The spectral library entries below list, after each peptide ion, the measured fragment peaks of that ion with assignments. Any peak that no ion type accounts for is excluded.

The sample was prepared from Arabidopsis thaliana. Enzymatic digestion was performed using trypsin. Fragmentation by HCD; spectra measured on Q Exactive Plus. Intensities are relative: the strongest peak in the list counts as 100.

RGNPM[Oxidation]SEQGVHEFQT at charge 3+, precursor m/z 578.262
{101.071, 15} "Q immonium"
{102.055, 27} "y1-H2O"
{110.071, 72} "H immonium"
{120.066, 34} "y1"
{120.080, 17} "F immonium"
{189.087, 4} "SE-CO internal"
{199.071, 7} "SE-H2O internal"
{212.102, 3} "NP internal"
{213.116, 8} "b4++"
{217.081, 6} "SE internal"
{230.113, 7} "y2-H2O"
{231.094, 6} "y2-NH3"
{237.134, 3} "VH internal"
{239.115, 5} "HE-CO internal"
{249.098, 5} "HE-H2O internal"
{267.108, 22} "HE internal"
{286.633, 8} "b5++"
{294.156, 9} "GVH internal"
{300.177, 11} "a3"
{311.145, 3} "b3-NH3"
{321.145, 5} "b6-H2O++"
{328.172, 100} "b3"
{330.150, 3} "b6++"
{366.177, 3} "VHE internal"
{396.165, 6} "HEF-H2O internal"
{414.176, 4} "HEF internal"
{423.198, 11} "GVHE internal"
{425.225, 4} "b4"
{487.216, 4} "b9++"
{506.229, 4} "y4-H2O"
{508.263, 7} "b5-CH4SO"
{572.260, 17} "b5"
{596.270, 3} "b11-H2O++"
{605.275, 16} "b11++"
{641.284, 6} "b6-H2O"
{644.266, 4} "y5-NH3"
{659.290, 8} "b6"
{661.287, 4} "y5"
{669.794, 16} "b12++"
{724.336, 5} "b7-CH4SO"
{743.325, 4} "b13++"
{788.334, 8} "b7"
{909.411, 3} "b9-CH4SO"
{973.422, 5} "b9"
{1008.486, 10} "b10-CH4SO"
{1044.492, 6} "a10"
{1072.484, 14} "b10"
Probability: 99%

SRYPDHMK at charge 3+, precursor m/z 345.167
{101.108, 3} "K immonium"
{104.053, 19} "M immonium"
{110.072, 100} "H immonium"
{112.087, 4} "R-NH3 immonium"
{129.102, 57} "y1-H2O"
{130.086, 31} "y1-NH3"
{136.076, 71} "Y immonium"
{147.113, 37} "y1"
{185.091, 9} "PD-CO internal"
{208.109, 14} "y3++"
{213.087, 5} "PD internal"
{225.099, 4} "DH-CO internal"
{227.114, 68} "b2-NH3"
{241.111, 4} "HM-CO internal"
{244.141, 69} "b2"
{253.093, 33} "DH internal"
{260.142, 3} "y2-H2O"
{261.125, 3} "y2-NH3"
{269.106, 16} "HM internal"
{278.153, 13} "y2"
{339.165, 3} "precursor-H2O+++"
{350.145, 7} "PDH internal"
{369.669, 8} "b6-H2O++"
{376.152, 3} "YPD internal"
{378.674, 7} "b6++"
{379.210, 18} "a3"
{384.133, 8} "DHM internal"
{390.177, 4} "b3-NH3"
{407.204, 35} "b3"
{415.212, 10} "y3"
{530.238, 6} "y4"
{619.283, 42} "b5"
{738.331, 3} "b6-H2O"
{756.337, 3} "b6"
Probability: 99%

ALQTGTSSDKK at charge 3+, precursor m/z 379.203
{101.071, 20} "Q immonium"
{101.108, 3} "K immonium"
{129.103, 81} "y1-H2O"
{129.594, 4} "y2-NH3++"
{130.087, 24} "y1-NH3"
{147.113, 27} "y1"
{157.134, 100} "a2"
{185.129, 16} "b2"
{257.198, 7} "y2-H2O"
{258.182, 3} "y2-NH3"
{275.208, 37} "y2"
{282.654, 4} "y5++"
{290.099, 4} "SSD internal"
{324.171, 3} "y6-H2O++"
{333.177, 3} "y6++"
{352.683, 3} "y7-H2O++"
{361.688, 3} "y7++"
{390.236, 4} "y3"
{467.237, 5} "y9-H2O++"
{467.731, 8} "y9-NH3++"
{477.266, 10} "y4"
{546.293, 5} "y5-H2O"
{564.300, 21} "y5"
{665.346, 7} "y6"
{704.358, 4} "y7-H2O"
{722.369, 14} "y7"
{823.416, 8} "y8"
Probability: 99%

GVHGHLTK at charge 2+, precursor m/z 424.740
{110.072, 91} "H immonium"
{129.102, 100} "a2"
{130.087, 40} "y1-NH3"
{147.113, 35} "y1"
{195.088, 35} "HG internal"
{230.151, 9} "y2-H2O"
{248.161, 25} "y2"
{251.151, 14} "HL internal"
{276.146, 15} "b3-H2O"
{294.156, 9} "b3"
{308.172, 16} "GHL internal"
{332.147, 12} "HGH internal"
{337.692, 8} "y6-H2O++"
{346.696, 14} "y6++"
{351.177, 7} "b4"
{361.244, 6} "y3"
{445.230, 7} "HGHL internal"
{460.241, 12} "a5"
{488.238, 12} "b5"
{555.323, 18} "y5"
{692.382, 6} "y6"
Probability: 99%

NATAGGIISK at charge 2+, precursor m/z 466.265
{101.108, 4} "K immonium"
{129.102, 100} "y1-H2O"
{130.086, 28} "y1-NH3"
{147.113, 66} "y1"
{158.092, 62} "a2"
{169.062, 6} "b2-NH3"
{186.087, 28} "b2"
{216.134, 6} "y2-H2O"
{226.120, 3} "ATA-H2O internal"
{228.134, 10} "GGI internal"
{234.145, 33} "y2"
{244.130, 2} "ATA internal"
{269.124, 15} "b3-H2O"
{270.108, 3} "b3-NH3"
{287.135, 12} "b3"
{299.171, 14} "AGGI internal"
{341.219, 3} "GGII internal"
{347.228, 24} "y3"
{409.243, 4} "y9++"
{517.336, 4} "y5"
{574.355, 24} "y6"
{645.393, 21} "y7"
{746.440, 15} "y8"
Probability: 99%

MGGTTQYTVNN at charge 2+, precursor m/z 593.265
{101.071, 13} "Q immonium"
{104.053, 33} "M immonium"
{115.050, 5} "y1-H2O"
{116.035, 5} "y1-NH3"
{133.061, 100} "y1"
{136.076, 51} "Y immonium"
{161.074, 9} "a2"
{198.087, 8} "GGT-H2O internal"
{216.098, 10} "GGT internal"
{229.093, 16} "y2-H2O"
{230.077, 80} "y2-NH3"
{246.090, 11} "b3"
{247.104, 89} "y2"
{315.168, 6} "TVN internal"
{317.145, 5} "GGTT internal"
{319.141, 5} "a4"
{329.129, 12} "b4-H2O"
{346.175, 15} "y3"
{347.138, 12} "b4"
{375.167, 12} "TQY-H2O internal"
{393.178, 9} "TQY internal"
{430.174, 15} "b5-H2O"
{447.219, 5} "y4"
{558.234, 11} "b6-H2O"
{576.242, 12} "b6"
{721.295, 4} "b7-H2O"
{822.344, 5} "b8-H2O"
Probability: 99%